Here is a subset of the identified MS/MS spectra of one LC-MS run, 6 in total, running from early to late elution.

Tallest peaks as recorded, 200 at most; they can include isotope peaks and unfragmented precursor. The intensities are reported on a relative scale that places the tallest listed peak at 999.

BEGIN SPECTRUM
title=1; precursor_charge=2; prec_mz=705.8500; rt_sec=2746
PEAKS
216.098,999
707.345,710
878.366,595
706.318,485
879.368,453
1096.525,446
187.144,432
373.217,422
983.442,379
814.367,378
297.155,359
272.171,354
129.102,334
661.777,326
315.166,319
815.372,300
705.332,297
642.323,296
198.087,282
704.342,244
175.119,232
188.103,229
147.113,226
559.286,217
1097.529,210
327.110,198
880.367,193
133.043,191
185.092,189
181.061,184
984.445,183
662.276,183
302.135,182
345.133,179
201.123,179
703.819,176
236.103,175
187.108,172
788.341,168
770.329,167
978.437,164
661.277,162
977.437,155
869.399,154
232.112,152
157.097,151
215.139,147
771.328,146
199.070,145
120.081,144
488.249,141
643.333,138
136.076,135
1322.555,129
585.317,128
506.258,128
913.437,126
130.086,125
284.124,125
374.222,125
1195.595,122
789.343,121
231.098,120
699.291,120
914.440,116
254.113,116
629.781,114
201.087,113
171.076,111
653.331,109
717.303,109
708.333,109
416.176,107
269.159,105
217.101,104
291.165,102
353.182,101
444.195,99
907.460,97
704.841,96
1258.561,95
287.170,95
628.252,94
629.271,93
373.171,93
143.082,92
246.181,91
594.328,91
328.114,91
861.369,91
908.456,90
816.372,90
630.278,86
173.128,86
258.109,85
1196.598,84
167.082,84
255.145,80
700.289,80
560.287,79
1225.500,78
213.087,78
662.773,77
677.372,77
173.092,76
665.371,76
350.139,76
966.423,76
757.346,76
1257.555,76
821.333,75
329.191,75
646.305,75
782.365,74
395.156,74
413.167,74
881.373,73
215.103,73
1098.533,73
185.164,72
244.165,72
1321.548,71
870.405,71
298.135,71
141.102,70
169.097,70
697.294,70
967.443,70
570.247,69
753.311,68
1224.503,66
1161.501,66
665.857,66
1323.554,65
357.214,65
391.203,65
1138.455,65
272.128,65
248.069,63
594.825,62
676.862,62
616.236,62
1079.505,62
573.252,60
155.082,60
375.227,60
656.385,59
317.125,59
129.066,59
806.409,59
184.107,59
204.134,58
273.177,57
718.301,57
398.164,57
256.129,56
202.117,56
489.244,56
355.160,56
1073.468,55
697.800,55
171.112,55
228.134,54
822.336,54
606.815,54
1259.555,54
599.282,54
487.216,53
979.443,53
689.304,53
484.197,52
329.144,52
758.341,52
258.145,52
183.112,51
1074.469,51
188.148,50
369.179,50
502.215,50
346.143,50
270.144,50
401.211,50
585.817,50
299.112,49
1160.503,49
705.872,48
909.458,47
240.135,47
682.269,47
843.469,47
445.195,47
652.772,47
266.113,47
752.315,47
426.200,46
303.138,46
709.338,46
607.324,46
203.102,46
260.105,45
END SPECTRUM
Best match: NTVINSEFSQSGK (0.99)
Chemical formula: C59H95N17O23; Monoisotopic mass: 1409.6787 Da; Bonds covered: 10 of 12; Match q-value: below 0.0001; Residues the ladder does not order: N1-T2, S9-Q10
Ions assigned:
y1: 147.113
y2: 204.134
y3: 291.165
y5: 506.258
y6: 653.331
y7: 782.365
y8: 869.399
y9: 983.442
y10: 1096.525
y11: 1195.595
b2: 216.098
b3: 315.166
y1-H2O: 129.102
y1-NH3: 130.086
y2-NH3: 187.108
y4-H2O: 401.211
y5-H2O: 488.249
y8-H2O^2+: 426.200
y9-NH3: 966.423
y10-NH3: 1079.505
b2-H2O: 198.087
b2-NH3: 199.070
b3-H2O: 297.155
a2: 188.103
a3: 287.170
F immonium: 120.081
b2 iso1: 217.101
y8 iso1: 870.405
y9 iso1: 984.445
y10 iso1: 1097.529
y10 iso2: 1098.533
y11 iso1: 1196.598

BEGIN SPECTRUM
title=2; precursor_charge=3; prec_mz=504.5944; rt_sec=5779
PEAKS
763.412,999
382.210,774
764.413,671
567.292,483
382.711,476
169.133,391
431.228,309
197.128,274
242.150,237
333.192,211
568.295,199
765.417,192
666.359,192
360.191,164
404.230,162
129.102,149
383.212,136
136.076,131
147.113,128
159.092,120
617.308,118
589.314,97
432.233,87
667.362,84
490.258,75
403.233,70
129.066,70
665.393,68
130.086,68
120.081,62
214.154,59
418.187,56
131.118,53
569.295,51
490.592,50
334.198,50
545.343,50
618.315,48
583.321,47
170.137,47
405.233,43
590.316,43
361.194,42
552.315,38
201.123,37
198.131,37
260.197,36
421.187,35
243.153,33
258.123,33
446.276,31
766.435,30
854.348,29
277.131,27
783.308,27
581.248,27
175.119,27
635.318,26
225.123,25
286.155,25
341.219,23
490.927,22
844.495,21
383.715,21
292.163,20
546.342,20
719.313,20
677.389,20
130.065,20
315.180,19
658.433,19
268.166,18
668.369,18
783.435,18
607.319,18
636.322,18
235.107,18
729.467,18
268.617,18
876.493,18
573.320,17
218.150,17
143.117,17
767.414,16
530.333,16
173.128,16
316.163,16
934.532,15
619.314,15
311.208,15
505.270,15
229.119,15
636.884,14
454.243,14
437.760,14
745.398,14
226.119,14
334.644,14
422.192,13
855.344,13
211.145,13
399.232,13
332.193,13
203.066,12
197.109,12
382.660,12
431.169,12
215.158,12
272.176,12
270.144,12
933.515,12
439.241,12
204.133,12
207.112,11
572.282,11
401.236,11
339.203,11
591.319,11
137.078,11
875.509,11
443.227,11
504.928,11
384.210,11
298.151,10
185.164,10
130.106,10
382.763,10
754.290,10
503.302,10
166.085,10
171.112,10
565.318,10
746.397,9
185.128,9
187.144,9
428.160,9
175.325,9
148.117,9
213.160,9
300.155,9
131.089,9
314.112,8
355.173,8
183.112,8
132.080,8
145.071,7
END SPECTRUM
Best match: RM[+15.9949]NYSDAIVWLK (0.90)
Chemical formula: C68H106N18O19S; Monoisotopic mass: 1510.7602 Da; Bonds covered: 9 of 11; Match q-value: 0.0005; Residues the ladder does not order: R1-N3
Ions assigned:
y1: 147.113
y2: 260.197
y3: 446.276
y4: 545.343
y5: 658.433
y6: 729.467
y7: 844.495
b3: 418.187
b4: 581.248
b5^2+: 334.644
b6: 783.308
b7: 854.348
y1-H2O: 129.102
y1-NH3: 130.086
b6-CH4SO: 719.313
Y immonium: 136.076
W immonium: 159.092
y1-H2O iso1: 130.106
y1-NH3 iso1: 131.089
Y immonium iso1: 137.078
y1 iso1: 148.117
y4 iso1: 546.342
b7 iso1: 855.344

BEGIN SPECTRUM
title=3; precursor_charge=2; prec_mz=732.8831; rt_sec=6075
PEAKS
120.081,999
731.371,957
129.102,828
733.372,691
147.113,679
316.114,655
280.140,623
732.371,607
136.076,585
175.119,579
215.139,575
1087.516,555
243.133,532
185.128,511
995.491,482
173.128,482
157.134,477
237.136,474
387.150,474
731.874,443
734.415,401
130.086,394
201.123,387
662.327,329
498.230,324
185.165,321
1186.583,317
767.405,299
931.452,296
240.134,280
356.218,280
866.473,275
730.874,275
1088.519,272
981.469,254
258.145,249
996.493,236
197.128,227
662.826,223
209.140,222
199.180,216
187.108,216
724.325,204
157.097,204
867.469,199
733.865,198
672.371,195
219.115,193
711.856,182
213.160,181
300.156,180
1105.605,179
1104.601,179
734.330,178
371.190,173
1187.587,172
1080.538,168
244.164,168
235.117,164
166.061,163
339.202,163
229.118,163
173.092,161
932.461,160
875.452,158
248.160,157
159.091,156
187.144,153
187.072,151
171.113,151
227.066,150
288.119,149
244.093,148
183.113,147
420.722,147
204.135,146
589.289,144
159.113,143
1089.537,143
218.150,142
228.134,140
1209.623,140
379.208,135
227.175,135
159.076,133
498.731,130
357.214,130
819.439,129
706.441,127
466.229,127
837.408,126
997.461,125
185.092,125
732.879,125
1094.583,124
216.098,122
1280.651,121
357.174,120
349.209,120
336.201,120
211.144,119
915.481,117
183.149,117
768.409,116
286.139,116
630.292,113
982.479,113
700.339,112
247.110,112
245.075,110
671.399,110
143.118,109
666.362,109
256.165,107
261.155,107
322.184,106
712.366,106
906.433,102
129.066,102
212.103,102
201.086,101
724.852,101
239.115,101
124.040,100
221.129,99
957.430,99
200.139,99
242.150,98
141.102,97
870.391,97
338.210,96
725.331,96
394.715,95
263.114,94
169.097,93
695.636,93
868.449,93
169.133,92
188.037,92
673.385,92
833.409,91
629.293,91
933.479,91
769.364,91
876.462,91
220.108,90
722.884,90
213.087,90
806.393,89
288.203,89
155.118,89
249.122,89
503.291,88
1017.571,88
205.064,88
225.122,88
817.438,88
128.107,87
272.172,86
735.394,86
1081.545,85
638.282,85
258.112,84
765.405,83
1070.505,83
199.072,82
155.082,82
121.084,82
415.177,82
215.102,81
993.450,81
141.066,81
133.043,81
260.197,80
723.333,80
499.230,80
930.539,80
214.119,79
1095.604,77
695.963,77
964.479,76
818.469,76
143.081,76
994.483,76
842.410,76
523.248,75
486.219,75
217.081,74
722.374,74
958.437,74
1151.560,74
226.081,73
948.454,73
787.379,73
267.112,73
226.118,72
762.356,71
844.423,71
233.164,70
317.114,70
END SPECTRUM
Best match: ALADVEVTYTVQR (0.90)
Chemical formula: C64H105N17O22; Monoisotopic mass: 1463.7620 Da; Bonds covered: 8 of 12; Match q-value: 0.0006; Residues the ladder does not order: A1-L2, V5-E6, T10-Q12
Ions assigned:
y1: 175.119
y4: 503.291
y5: 666.362
y6: 767.405
y7: 866.473
y9: 1094.583
y11: 1280.651
b2: 185.128
b3: 256.165
b4: 371.190
a2: 157.134
Y immonium: 136.076
y6 iso1: 768.409
y7 iso1: 867.469

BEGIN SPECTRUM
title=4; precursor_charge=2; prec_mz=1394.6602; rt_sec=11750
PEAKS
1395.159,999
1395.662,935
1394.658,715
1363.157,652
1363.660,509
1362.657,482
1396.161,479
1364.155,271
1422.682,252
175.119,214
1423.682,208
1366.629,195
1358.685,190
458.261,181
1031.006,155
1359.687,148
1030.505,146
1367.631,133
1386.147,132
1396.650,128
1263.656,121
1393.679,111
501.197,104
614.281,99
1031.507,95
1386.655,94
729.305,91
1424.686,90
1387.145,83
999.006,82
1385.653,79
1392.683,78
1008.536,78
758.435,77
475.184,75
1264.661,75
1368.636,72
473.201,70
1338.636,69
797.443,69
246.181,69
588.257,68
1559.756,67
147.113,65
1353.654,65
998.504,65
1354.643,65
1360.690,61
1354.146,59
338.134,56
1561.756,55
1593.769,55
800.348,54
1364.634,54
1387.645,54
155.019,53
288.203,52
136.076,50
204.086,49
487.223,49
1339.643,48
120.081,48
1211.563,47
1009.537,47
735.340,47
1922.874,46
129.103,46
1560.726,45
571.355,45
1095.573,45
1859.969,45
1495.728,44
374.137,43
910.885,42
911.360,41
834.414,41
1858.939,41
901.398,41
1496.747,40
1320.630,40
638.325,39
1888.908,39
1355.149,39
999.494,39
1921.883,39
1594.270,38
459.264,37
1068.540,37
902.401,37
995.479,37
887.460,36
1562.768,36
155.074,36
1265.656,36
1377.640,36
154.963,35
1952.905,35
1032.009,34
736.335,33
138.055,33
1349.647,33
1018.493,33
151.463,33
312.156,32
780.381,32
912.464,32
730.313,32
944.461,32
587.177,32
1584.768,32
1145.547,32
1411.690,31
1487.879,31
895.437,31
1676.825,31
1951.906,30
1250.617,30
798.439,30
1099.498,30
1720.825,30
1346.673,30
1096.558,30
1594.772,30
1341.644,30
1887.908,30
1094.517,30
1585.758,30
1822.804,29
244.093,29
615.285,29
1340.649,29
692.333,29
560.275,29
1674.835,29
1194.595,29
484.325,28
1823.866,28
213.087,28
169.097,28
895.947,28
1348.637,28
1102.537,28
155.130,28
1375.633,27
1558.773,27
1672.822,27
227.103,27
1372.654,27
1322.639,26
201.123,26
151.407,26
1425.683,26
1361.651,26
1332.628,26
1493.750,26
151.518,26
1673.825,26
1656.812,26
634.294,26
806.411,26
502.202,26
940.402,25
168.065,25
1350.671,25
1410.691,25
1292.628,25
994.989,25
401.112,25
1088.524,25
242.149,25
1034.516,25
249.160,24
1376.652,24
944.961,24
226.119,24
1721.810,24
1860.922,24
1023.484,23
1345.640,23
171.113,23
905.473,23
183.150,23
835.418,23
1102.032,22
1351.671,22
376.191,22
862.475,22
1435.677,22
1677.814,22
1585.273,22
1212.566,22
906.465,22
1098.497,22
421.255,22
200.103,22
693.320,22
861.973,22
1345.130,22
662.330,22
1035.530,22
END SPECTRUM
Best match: [-17.0265]-QPEYLDATGGTLHPYQM[+15.9949]EGLNWLR (0.99)
Chemical formula: C125H182N32O39S; Monoisotopic mass: 2787.2963 Da; Bonds covered: 13 of 23; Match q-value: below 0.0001; Residues the ladder does not order: Q1-E3, G9-T11, P14-Q16, M17-E18, G19-W22
Ions assigned:
y1: 175.119
y2: 288.203
y6: 758.435
y8: 1034.516
y11: 1422.682
y12: 1559.756
y12^2+: 780.381
y13: 1672.822
y16: 1887.908
y16^2+: 944.461
y17^2+: 994.989
y18^2+: 1030.505
b3: 338.134
b4: 501.197
b5: 614.281
b6: 729.305
b7: 800.348
b8: 901.398
b13: 1366.629
y9-NH3: 1145.547
y11-CH4SO: 1358.685
y16-CH4SO^2+: 912.464
y18-CH4SO^2+: 998.504
b9-H2O: 940.402
b12-H2O: 1211.563
a4: 473.201
a13: 1338.636
parent-CH4SO^2+: 1362.657
parent-H2O^2+: 1385.653
parent^2+: 1394.658
Y immonium: 136.076
b4 iso1: 502.202
b5 iso1: 615.285
b6 iso1: 730.313
b8 iso1: 902.401
y16^2+ iso1: 944.961
y18-CH4SO^2+ iso1: 999.006
y18^2+ iso1: 1031.006
y18^2+ iso2: 1031.507
y18^2+ iso3: 1032.009
b12-H2O iso1: 1212.566
a13 iso1: 1339.643
a13 iso2: 1340.649
a13 iso3: 1341.644
y11-CH4SO iso1: 1359.687
y11-CH4SO iso2: 1360.690
parent-CH4SO^2+ iso1: 1363.157
parent-CH4SO^2+ iso2: 1363.660
parent-CH4SO^2+ iso3: 1364.155
b13 iso1: 1367.631
b13 iso2: 1368.636
parent-H2O^2+ iso1: 1386.147
parent-H2O^2+ iso2: 1386.655
parent^2+ iso1: 1395.159
parent^2+ iso2: 1395.662
parent^2+ iso3: 1396.161
y11 iso1: 1423.682
y11 iso2: 1424.686
y11 iso3: 1425.683
y13 iso1: 1673.825
y13 iso2: 1674.835
y16 iso1: 1888.908

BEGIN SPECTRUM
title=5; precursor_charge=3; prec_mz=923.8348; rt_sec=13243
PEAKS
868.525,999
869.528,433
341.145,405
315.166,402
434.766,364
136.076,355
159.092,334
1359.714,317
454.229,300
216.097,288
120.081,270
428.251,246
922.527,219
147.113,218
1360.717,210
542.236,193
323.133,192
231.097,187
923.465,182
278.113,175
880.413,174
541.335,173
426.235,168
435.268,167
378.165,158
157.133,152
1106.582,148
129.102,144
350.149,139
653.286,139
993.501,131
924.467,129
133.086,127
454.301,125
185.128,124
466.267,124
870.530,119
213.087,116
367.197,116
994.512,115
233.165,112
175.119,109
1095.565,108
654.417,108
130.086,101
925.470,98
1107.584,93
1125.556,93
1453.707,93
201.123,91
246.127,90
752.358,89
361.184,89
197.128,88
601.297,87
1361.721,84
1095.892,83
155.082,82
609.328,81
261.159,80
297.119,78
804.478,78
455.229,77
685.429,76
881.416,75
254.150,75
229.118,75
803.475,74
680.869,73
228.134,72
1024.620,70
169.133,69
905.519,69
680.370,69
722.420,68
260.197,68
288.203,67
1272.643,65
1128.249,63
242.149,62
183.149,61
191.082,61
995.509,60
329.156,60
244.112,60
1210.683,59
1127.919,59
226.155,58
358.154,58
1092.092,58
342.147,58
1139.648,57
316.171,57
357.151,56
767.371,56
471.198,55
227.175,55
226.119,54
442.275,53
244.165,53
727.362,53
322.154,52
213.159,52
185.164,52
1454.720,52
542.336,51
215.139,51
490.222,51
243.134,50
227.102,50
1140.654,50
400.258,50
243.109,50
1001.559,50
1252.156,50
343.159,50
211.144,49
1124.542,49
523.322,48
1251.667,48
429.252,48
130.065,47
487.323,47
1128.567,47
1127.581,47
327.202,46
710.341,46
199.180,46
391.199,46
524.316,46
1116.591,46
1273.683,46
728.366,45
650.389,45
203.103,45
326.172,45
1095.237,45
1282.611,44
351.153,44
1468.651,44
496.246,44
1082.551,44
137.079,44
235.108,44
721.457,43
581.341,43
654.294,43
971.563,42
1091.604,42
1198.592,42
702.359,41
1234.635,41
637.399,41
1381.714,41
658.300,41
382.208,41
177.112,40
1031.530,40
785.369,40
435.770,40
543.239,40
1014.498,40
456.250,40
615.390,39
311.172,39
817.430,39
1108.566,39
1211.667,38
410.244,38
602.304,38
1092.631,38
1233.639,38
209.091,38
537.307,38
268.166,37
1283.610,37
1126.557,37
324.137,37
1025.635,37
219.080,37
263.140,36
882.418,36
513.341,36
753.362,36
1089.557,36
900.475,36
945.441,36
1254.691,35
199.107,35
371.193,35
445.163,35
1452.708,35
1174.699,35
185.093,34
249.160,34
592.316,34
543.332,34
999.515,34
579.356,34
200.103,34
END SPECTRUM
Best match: TNVILLGDSIGDLTM[+15.9949]ADGVPGVQNILK (0.90)
Chemical formula: C120H205N31O41S; Monoisotopic mass: 2768.4630 Da; Bonds covered: 12 of 26; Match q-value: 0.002; Residues the ladder does not order: T1-N2, G7-M15, G18-V19, P20-Q23, N24-I25
Ions assigned:
y1: 147.113
y2: 260.197
y4: 487.323
y4^2+: 244.165
y8: 868.525
y8^2+: 434.766
y10: 1024.620
y11: 1139.648
y12: 1210.683
b2: 216.097
b3: 315.166
b4: 428.251
b5: 541.335
b6: 654.417
y1-H2O: 129.102
y1-NH3: 130.086
b4-H2O: 410.244
b5-H2O: 523.322
a4: 400.258
a5: 513.341
internal-GVP: 254.150
internal-GVPG: 311.172
internal-NVI: 327.202
internal-ADGV: 343.159
internal-PGVQ: 382.208
b3 iso1: 316.171
b4 iso1: 429.252
y8^2+ iso1: 435.268
y8^2+ iso2: 435.770
b5 iso1: 542.336
y8 iso1: 869.528
y8 iso2: 870.530
y11 iso1: 1140.654

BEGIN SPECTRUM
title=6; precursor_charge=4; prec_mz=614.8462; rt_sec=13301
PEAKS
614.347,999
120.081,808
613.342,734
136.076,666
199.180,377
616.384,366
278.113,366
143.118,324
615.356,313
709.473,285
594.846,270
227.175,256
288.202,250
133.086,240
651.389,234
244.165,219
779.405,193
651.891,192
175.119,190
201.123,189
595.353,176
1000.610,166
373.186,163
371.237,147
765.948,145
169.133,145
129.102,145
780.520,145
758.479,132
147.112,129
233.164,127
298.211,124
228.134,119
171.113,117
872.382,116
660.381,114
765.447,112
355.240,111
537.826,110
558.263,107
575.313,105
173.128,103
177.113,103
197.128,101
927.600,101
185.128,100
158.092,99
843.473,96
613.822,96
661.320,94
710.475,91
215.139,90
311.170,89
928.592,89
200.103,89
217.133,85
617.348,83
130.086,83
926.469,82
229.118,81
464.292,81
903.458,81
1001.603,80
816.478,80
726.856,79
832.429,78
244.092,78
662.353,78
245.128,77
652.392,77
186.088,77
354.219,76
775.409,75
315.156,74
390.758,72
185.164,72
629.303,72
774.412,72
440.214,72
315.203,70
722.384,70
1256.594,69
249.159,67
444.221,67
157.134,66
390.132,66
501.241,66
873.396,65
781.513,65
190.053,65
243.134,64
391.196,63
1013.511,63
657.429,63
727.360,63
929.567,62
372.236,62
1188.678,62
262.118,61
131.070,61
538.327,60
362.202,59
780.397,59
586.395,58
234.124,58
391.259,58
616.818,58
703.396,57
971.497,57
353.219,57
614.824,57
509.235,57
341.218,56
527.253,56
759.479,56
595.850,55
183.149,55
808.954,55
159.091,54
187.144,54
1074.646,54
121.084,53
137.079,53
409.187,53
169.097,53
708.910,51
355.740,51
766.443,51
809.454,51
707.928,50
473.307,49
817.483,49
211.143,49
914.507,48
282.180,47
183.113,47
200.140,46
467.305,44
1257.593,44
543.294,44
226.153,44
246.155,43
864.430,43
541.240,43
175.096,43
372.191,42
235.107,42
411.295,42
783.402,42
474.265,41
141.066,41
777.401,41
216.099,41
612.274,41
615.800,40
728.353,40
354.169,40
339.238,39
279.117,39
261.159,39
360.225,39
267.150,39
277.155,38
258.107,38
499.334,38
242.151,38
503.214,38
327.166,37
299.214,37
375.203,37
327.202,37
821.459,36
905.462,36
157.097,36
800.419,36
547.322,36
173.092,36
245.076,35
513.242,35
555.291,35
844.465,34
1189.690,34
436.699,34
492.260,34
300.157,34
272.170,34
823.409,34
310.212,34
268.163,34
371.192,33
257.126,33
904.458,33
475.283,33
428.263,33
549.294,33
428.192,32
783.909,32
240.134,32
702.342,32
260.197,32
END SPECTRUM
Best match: GLPFQANAQDIINFFAPLKPVR (0.90)
Chemical formula: C116H178N30O29; Monoisotopic mass: 2455.3376 Da; Bonds covered: 14 of 21; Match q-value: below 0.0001; Residues the ladder does not order: G1-L2, F4-Q5, A6-Q9, P17-L18, P20-V21
Ions assigned:
y1: 175.119
y3: 371.237
y4: 499.334
y6: 709.473
y6^2+: 355.240
y7^2+: 390.758
y8^2+: 464.292
y9: 1074.646
y9^2+: 537.826
y10: 1188.678
y10^2+: 594.846
y11^2+: 651.389
y12^2+: 707.928
y13^2+: 765.447
b2: 171.113
b3: 268.163
b5: 543.294
y1-NH3: 158.092
a2: 143.118
internal-ANA: 257.126
internal-APL: 282.180
internal-PLK: 339.238
internal-IIN: 341.218
internal-PFQ: 373.186
internal-INF: 375.203
internal-NFF: 409.187
internal-PFQA: 444.221
internal-PFQAN: 558.263
internal-PFQANA: 629.303
F immonium: 120.081
F immonium iso1: 121.084
y6^2+ iso1: 355.740
y7^2+ iso1: 391.259
y9^2+ iso1: 538.327
y10^2+ iso1: 595.353
y10^2+ iso2: 595.850
y11^2+ iso1: 651.891
y11^2+ iso2: 652.392
y6 iso1: 710.475
y13^2+ iso1: 765.948
y13^2+ iso2: 766.443
y10 iso1: 1189.690

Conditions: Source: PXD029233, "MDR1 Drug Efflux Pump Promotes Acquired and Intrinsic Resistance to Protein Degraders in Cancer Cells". The sample derives from Homo sapiens. Sample details: strain: SUM159; material: cancer cells; resistance: MZ1-resistant; extract: total proteome. Proteolysis was carried out with trypsin. Dissociation method: HCD.